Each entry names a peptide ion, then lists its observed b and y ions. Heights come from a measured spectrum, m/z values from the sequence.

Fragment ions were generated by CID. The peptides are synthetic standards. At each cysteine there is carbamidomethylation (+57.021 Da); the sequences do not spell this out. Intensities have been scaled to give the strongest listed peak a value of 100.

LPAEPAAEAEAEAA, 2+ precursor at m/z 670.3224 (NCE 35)
pk 211.144 7 <b2> | pk 282.181 18 <b3> | pk 290.135 10 <y3> | pk 361.172 15 <y4> | pk 411.224 38 <b4> | pk 490.214 41 <y5> |
pk 508.277 6 <b5> | pk 561.251 56 <y6> | pk 579.314 27 <b6> | pk 650.351 55 <b7> | pk 690.294 22 <y7> | pk 761.331 17 <y8> |
pk 779.393 57 <b8> | pk 832.368 10 <y9> | pk 850.430 35 <b9> | pk 929.421 42 <y10> | pk 979.473 70 <b10> | pk 1050.510 46 <b11> |
pk 1058.464 16 <y11> | pk 1129.501 2 <y12> | pk 1179.553 100 <b12> | pk 1226.554 1 <y13> | pk 1250.590 1 <b13>

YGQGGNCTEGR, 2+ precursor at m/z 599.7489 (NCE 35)
pk 221.092 5 <b2> | pk 232.140 15 <y2> | pk 349.151 14 <b3> | pk 361.183 14 <y3> | pk 368.656 1 <y6++> | pk 397.167 1 <y7++> |
pk 406.172 6 <b4> | pk 462.231 18 <y4> | pk 463.194 3 <b5> | pk 489.707 34 <y9++> | pk 518.217 20 <y10++> | pk 577.237 6 <b6> |
pk 622.261 18 <y5> | pk 736.304 18 <y6> | pk 737.267 7 <b7> | pk 793.326 32 <y7> | pk 838.315 4 <b8> | pk 850.347 100 <y8> |
pk 967.357 7 <b9> | pk 978.406 3 <y9> | pk 1024.379 1 <b10> | pk 1035.427 4 <y10>

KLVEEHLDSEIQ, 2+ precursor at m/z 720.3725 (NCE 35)
pk 242.186 5 <b2> | pk 260.160 10 <y2> | pk 341.255 2 <b3> | pk 389.203 6 <y3> | pk 421.206 19 <y7++> | pk 425.245 2 <b7++> |
pk 470.297 11 <b4> | pk 476.235 8 <y4> | pk 526.275 7 <b9++> | pk 550.249 56 <y9++> | pk 590.796 31 <b10++> | pk 591.262 22 <y5> |
pk 599.340 9 <b5> | pk 647.338 100 <b11++> | pk 656.325 34 <y11++> | pk 704.346 29 <y6> | pk 736.399 2 <b6> | pk 841.405 13 <y7> |
pk 849.483 7 <b7> | pk 964.510 5 <b8> | pk 970.448 17 <y8> | pk 1051.542 7 <b9> | pk 1099.490 3 <y9> | pk 1180.584 28 <b10> |
pk 1198.559 10 <y10> | pk 1293.668 74 <b11> | pk 1311.643 4 <y11>

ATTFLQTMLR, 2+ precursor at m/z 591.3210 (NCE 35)
pk 173.092 1 <b2> | pk 175.119 14 <y1> | pk 274.140 5 <b3> | pk 288.203 47 <y2> | pk 381.221 2 <y6++> | pk 419.243 30 <y3> |
pk 421.208 10 <b4> | pk 454.755 5 <y7++> | pk 505.279 97 <y8++> | pk 520.291 63 <y4> | pk 534.292 41 <b5> | pk 555.802 11 <y9++> |
pk 648.350 100 <y5> | pk 662.351 28 <b6> | pk 761.434 67 <y6> | pk 763.398 24 <b7> | pk 894.439 21 <b8> | pk 908.502 45 <y7> |
pk 1007.523 19 <b9> | pk 1009.550 26 <y8>

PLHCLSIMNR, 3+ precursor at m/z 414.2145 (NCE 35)
pk 174.605 1 <b3++> | pk 175.119 7 <y1> | pk 210.605 10 <y3++> | pk 254.620 15 <b4++> | pk 267.147 15 <y4++> | pk 289.162 28 <y2> |
pk 311.163 49 <b5++> | pk 348.203 12 <b3> | pk 354.679 62 <b6++> | pk 367.205 18 <y6++> | pk 411.221 1 <b7++> | pk 420.202 100 <y3> |
pk 447.220 17 <y7++> | pk 476.741 4 <b8++> | pk 508.234 21 <b4> | pk 515.750 10 <y8++> | pk 533.286 73 <y4> | pk 572.292 9 <y9++> |
pk 620.318 93 <y5> | pk 621.318 34 <b5> | pk 708.350 27 <b6> | pk 733.403 4 <y6> | pk 821.434 7 <b7> | pk 893.433 1 <y7> |
pk 952.474 1 <b8>

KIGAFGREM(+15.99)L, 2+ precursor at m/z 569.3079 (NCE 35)
pk 242.186 7 <b2> | pk 259.160 1 <b5++> | pk 279.137 1 <y2> | pk 299.208 1 <b3> | pk 311.155 1 <y5++> | pk 370.245 4 <b4> |
pk 384.689 1 <y6++> | pk 408.180 1 <y3> | pk 420.208 1 <y7++> | pk 430.243 2 <b8++> | pk 448.718 1 <y8++> | pk 503.761 23 <b9++> |
pk 505.260 6 <y9++> | pk 517.313 7 <b5> | pk 564.281 1 <y4> | pk 574.335 1 <b6> | pk 621.302 18 <y5> | pk 730.436 3 <b7> |
pk 768.371 27 <y6> | pk 839.408 7 <y7> | pk 859.478 3 <b8> | pk 896.429 100 <y8> | pk 1006.514 1 <b9> | pk 1009.514 48 <y9>

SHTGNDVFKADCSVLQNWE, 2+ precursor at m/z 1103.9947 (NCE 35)
pk 326.146 2 <b3> | pk 334.140 2 <y2> | pk 383.167 1 <b4> | pk 448.183 9 <y3> | pk 497.210 3 <b5> | pk 529.257 2 <b10++> |
pk 576.241 11 <y4> | pk 612.237 19 <b6> | pk 675.311 3 <y11++> | pk 689.325 17 <y5> | pk 710.302 3 <b13++> | pk 711.306 27 <b7> |
pk 748.846 2 <y12++> | pk 759.836 7 <b14++> | pk 788.394 6 <y6> | pk 816.378 12 <b15++> | pk 858.374 32 <b8> | pk 875.426 11 <y7> |
pk 880.407 30 <b16++> | pk 937.429 55 <b17++> | pk 941.425 2 <y16++> | pk 986.469 31 <b9> | pk 991.949 13 <y17++> | pk 1030.468 100 <b18++> |
pk 1035.456 27 <y8> | pk 1057.506 17 <b10> | pk 1060.479 10 <y18++> | pk 1150.483 6 <y9> | pk 1172.533 52 <b11> | pk 1221.521 9 <y10> |
pk 1332.564 17 <b12> | pk 1349.615 23 <y11> | pk 1419.596 7 <b13> | pk 1496.684 18 <y12> | pk 1518.664 56 <b14> | pk 1595.752 14 <y13> |
pk 1631.748 42 <b15> | pk 1710.779 4 <y14> | pk 1759.807 22 <b16> | pk 1873.850 1 <b17> | pk 1881.844 10 <y16> | pk 1982.891 7 <y17>

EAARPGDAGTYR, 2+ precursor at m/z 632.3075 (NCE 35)
pk 201.087 1 <b2> | pk 272.124 2 <b3> | pk 338.182 1 <y2> | pk 349.167 1 <b7++> | pk 370.172 1 <y7++> | pk 413.196 1 <b9++> |
pk 418.698 2 <y8++> | pk 428.225 9 <b4> | pk 439.230 1 <y3> | pk 463.720 2 <b10++> | pk 496.251 7 <y4> | pk 496.749 3 <y9++> |
pk 532.268 8 <y10++> | pk 567.289 100 <y5> | pk 582.299 4 <b6> | pk 682.315 1 <y6> | pk 697.326 67 <b7> | pk 739.337 1 <y7> |
pk 768.363 2 <b8> | pk 825.385 1 <b9> | pk 836.390 21 <y8> | pk 926.433 2 <b10> | pk 992.491 1 <y9> | pk 1063.528 1 <y10> |
pk 1089.496 7 <b11>

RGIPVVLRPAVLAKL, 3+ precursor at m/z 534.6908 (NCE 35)
pk 212.637 1 <b4++> | pk 214.130 1 <b2> | pk 260.197 5 <y2> | pk 262.171 1 <b5++> | pk 272.197 1 <y5++> | pk 307.715 1 <y6++> |
pk 327.214 1 <b3> | pk 331.234 2 <y3> | pk 356.242 1 <y7++> | pk 368.247 1 <b7++> | pk 424.267 1 <b4> | pk 434.292 1 <y8++> |
pk 444.318 1 <y4> | pk 446.298 6 <b8++> | pk 530.343 1 <b10++> | pk 540.369 1 <y10++> | pk 543.386 1 <y5> | pk 579.877 12 <b11++> |
pk 622.404 10 <b6> | pk 636.419 65 <b12++> | pk 638.429 1 <y12++> | pk 671.938 100 <b13++> | pk 694.971 1 <y13++> | pk 711.476 1 <y7> |
pk 723.482 1 <y14++> | pk 735.488 1 <b7> | pk 735.985 23 <b14++> | pk 867.577 1 <y8> | pk 891.589 1 <b8> | pk 980.661 1 <y9> |
pk 988.641 1 <b9> | pk 1079.730 1 <y10> | pk 1158.747 1 <b11> | pk 1178.798 1 <y11> | pk 1271.831 1 <b12> | pk 1275.851 1 <y12> |
pk 1445.957 1 <y14>

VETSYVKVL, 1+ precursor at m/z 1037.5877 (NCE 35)
pk 330.166 1 <b3> | pk 359.265 4 <y3> | pk 417.198 1 <b4> | pk 458.334 3 <y4> | pk 580.261 9 <b5> | pk 621.397 1 <y5> |
pk 679.330 9 <b6> | pk 708.429 3 <y6> | pk 807.425 13 <b7> | pk 809.477 6 <y7> | pk 906.493 100 <b8> | pk 938.519 1 <y8>

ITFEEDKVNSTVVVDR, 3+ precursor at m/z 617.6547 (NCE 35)
pk 175.119 1 <y1> | pk 195.111 1 <y3++> | pk 215.139 6 <b2> | pk 244.645 1 <y4++> | pk 290.146 2 <y2> | pk 294.179 1 <y5++> |
pk 362.207 1 <b3> | pk 388.219 1 <y7++> | pk 389.214 14 <y3> | pk 432.211 1 <b7++> | pk 445.241 2 <y8++> | pk 481.745 3 <b8++> |
pk 488.283 60 <y4> | pk 491.250 3 <b4> | pk 494.775 1 <y9++> | pk 538.767 6 <b9++> | pk 558.822 3 <y10++> | pk 582.283 5 <b10++> |
pk 587.351 24 <y5> | pk 620.293 1 <b5> | pk 632.806 7 <b11++> | pk 680.857 11 <y12++> | pk 682.341 27 <b12++> | pk 688.399 7 <y6> |
pk 731.875 11 <b13++> | pk 735.320 4 <b6> | pk 745.378 15 <y13++> | pk 775.431 7 <y7> | pk 818.912 100 <y14++> | pk 838.923 1 <b15++> |
pk 863.415 4 <b7> | pk 869.436 16 <y15++> | pk 889.474 4 <y8> | pk 962.483 5 <b8> | pk 988.542 1 <y9> | pk 1076.526 2 <b9> |
pk 1116.637 1 <y10> | pk 1163.558 1 <b10> | pk 1231.664 1 <y11> | pk 1264.606 2 <b11> | pk 1360.707 1 <y12> | pk 1363.674 1 <b12> |
pk 1462.742 1 <b13>

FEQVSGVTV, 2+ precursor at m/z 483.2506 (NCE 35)
pk 219.134 100 <y2> | pk 277.118 6 <b2> | pk 318.202 3 <y3> | pk 375.224 3 <y4> | pk 462.256 5 <y5> | pk 504.245 1 <b4> |
pk 561.324 3 <y6> | pk 591.277 3 <b5> | pk 648.299 6 <b6> | pk 689.383 8 <y7> | pk 747.367 67 <b7> | pk 818.425 4 <y8> |
pk 848.415 89 <b8>

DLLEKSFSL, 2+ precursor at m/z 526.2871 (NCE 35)
pk 219.134 16 <y2> | pk 229.118 58 <b2> | pk 300.174 5 <b5++> | pk 342.202 33 <b3> | pk 366.202 1 <y3> | pk 412.232 26 <y7++> |
pk 417.224 2 <b7++> | pk 453.234 11 <y4> | pk 460.740 25 <b8++> | pk 468.774 8 <y8++> | pk 471.245 37 <b4> | pk 581.329 35 <y5> |
pk 599.340 7 <b5> | pk 686.372 5 <b6> | pk 710.372 83 <y6> | pk 823.456 100 <y7> | pk 833.440 22 <b7> | pk 920.472 33 <b8>